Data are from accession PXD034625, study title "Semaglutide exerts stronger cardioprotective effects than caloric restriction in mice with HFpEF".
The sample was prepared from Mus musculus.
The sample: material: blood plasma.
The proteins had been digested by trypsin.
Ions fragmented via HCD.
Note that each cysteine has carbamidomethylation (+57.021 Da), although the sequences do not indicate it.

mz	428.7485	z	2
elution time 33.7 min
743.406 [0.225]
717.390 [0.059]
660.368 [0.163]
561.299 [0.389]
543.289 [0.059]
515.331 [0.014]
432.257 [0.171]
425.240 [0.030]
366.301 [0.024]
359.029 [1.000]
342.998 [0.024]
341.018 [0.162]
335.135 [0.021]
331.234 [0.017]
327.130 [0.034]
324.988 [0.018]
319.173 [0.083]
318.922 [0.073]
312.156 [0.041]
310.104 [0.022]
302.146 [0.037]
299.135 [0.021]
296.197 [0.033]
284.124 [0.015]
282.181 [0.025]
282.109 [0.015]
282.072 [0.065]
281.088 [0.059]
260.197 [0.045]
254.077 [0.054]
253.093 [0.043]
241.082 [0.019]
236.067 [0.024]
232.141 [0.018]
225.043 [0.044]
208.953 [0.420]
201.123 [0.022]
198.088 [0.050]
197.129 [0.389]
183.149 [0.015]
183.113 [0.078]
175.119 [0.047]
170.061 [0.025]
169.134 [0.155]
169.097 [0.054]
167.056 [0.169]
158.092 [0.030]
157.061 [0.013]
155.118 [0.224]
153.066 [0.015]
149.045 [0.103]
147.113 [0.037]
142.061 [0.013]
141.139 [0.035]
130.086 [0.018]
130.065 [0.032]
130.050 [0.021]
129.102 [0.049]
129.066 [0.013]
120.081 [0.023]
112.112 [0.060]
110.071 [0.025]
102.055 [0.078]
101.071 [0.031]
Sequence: [+26.0157]-IGVELSGR
Estimated probability: 0.85
Modified residues: an acetaldehyde adduct on the N-terminus
Bonds covered: 7 of 7
Source protein: Apolipoprotein B-100 (Apob, E9Q414)
Location: 2006-2013
Observed mass: 855.482 Da
Order not shown by the fragments: none
Ions assigned:
743.406 [0.225] "none"
717.390 [0.059] "y7"
660.368 [0.163] "y6"
561.299 [0.389] "y5"
543.289 [0.059] "y5-H2O"
515.331 [0.014] "none"
432.257 [0.171] "y4"
425.240 [0.030] "b4"
366.301 [0.024] "none"
359.029 [1.000] "none"
342.998 [0.024] "none"
341.018 [0.162] "none"
335.135 [0.021] "none"
331.234 [0.017] "none"
327.130 [0.034] "none"
324.988 [0.018] "none"
319.173 [0.083] "y3"
318.922 [0.073] "none"
312.156 [0.041] "none"
310.104 [0.022] "none"
302.146 [0.037] "y3-NH3"
299.135 [0.021] "none"
296.197 [0.033] "b3"
284.124 [0.015] "none"
282.181 [0.025] "none"
282.109 [0.015] "none"
282.072 [0.065] "none"
281.088 [0.059] "none"
260.197 [0.045] "none"
254.077 [0.054] "none"
253.093 [0.043] "none"
241.082 [0.019] "none"
236.067 [0.024] "none"
232.141 [0.018] "y2"
225.043 [0.044] "none"
208.953 [0.420] "none"
201.123 [0.022] "none"
198.088 [0.050] "none"
197.129 [0.389] "b2"
183.149 [0.015] "none"
183.113 [0.078] "none"
175.119 [0.047] "y1"
170.061 [0.025] "none"
169.134 [0.155] "a2"
169.097 [0.054] "none"
167.056 [0.169] "none"
158.092 [0.030] "y1-NH3"
157.061 [0.013] "none"
155.118 [0.224] "none"
153.066 [0.015] "none"
149.045 [0.103] "none"
147.113 [0.037] "none"
142.061 [0.013] "none"
141.139 [0.035] "none"
130.086 [0.018] "none"
130.065 [0.032] "none"
130.050 [0.021] "none"
129.102 [0.049] "none"
129.066 [0.013] "none"
120.081 [0.023] "none"
112.112 [0.060] "a1"
110.071 [0.025] "none"
102.055 [0.078] "imm(E)"
101.071 [0.031] "none"